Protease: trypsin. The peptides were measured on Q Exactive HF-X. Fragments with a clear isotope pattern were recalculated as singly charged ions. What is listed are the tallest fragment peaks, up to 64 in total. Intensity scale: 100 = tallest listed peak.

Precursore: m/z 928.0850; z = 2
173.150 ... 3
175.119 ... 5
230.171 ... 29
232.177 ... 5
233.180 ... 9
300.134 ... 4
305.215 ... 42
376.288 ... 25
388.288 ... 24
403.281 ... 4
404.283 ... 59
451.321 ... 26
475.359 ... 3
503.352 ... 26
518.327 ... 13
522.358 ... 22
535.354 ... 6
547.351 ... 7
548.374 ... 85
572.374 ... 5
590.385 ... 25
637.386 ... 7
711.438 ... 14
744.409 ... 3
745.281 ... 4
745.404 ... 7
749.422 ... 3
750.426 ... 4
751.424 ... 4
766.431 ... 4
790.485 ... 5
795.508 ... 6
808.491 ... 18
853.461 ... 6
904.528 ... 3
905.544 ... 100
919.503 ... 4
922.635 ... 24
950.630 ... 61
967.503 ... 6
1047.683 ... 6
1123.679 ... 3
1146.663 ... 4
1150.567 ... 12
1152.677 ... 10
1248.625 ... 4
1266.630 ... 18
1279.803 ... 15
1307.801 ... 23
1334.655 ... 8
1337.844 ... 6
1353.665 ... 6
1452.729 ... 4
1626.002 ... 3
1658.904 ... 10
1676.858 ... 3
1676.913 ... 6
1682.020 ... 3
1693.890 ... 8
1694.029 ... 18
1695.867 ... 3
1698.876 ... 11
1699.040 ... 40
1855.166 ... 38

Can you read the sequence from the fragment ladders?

Precursor m/z 928.0850 at 2+ works out to 1854.155 Da neutral mass.

y series, C-terminal residue first, counted from water plus a proton (19.018):
y1 451.321: +432.303 = K(+304.21)
y2 548.374: +97.053 = P
y3 711.438: +163.064 = Y
y4 808.491: +97.053 = P
y5 905.544: +97.053 = P
y6 1337.844: +432.300 = K(+304.21)
The last y ion falls 517.32 short of MH+, which corresponds to a gap that may be G + R, or N + V, after taking off the terminal +304.21 (this step gives no order)

We read the b series from the N-terminus, starting from a proton (1.007):
b1 404.283: +403.276 = V with the terminal +304.21
b2 518.327: +114.044 = N
b3 950.630: +432.303 = K(+304.21)
b4 1047.683: +97.053 = P
b6 1307.801: +260.118 = a gap that may be L/I + M(+15.99), or P + Y (this step gives no order)
(MH+ - H2O) less the final b ion: 529.35 = a gap that may be K(+304.21) + P (this step gives no order)

[TMTpro]-VNK[TMTpro]PPYPK[TMTpro] matches; calculated mass 1854.155 Da.

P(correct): 0.99
Matched peaks:
y5 905.54
y2 548.37
b3 950.63
b1 404.28
cleaved tag 305.22
p 1855.17
y1 451.32
a1 376.29
a3 922.64
b6 1307.80
y4 808.49
a6 1279.80
y3 711.44
b2 518.33
int. NK[TMTpro] 547.35
y6 1337.84
b4 1047.68
y4-H2O 790.49